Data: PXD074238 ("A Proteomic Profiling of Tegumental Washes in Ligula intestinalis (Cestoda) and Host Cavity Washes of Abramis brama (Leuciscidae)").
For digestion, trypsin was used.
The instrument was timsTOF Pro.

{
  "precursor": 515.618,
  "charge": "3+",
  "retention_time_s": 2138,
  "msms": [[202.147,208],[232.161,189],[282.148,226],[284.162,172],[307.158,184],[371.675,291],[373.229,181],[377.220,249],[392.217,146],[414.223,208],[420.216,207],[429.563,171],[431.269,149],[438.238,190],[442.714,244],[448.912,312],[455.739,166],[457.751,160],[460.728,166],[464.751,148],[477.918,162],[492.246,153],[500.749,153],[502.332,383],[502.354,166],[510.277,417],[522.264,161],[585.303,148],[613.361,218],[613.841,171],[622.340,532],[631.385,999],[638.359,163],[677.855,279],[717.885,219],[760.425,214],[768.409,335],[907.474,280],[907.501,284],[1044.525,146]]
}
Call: LSTHAKFEEILTR
Confidence in the match: firm, 99%
Modified residues: none
Monoisotopic mass: 1543.8358 Da
Bonds covered: 6 of 12
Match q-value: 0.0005
Precursor neutral mass: 1543.832 Da
Order not fixed by the main ion series: L1-T3, H4-A5, I10-R13
Ions assigned: 502.33 y4, 631.39 y5, 760.43 y6, 907.50 y7, 622.34 y10²⁺, 510.28 b5, 638.36 b6, 457.75 b8²⁺, 522.26 b9²⁺, 613.36 y5-H2O, 613.84 y10-NH3²⁺, 284.16 b3-H2O, 768.41 b7-NH3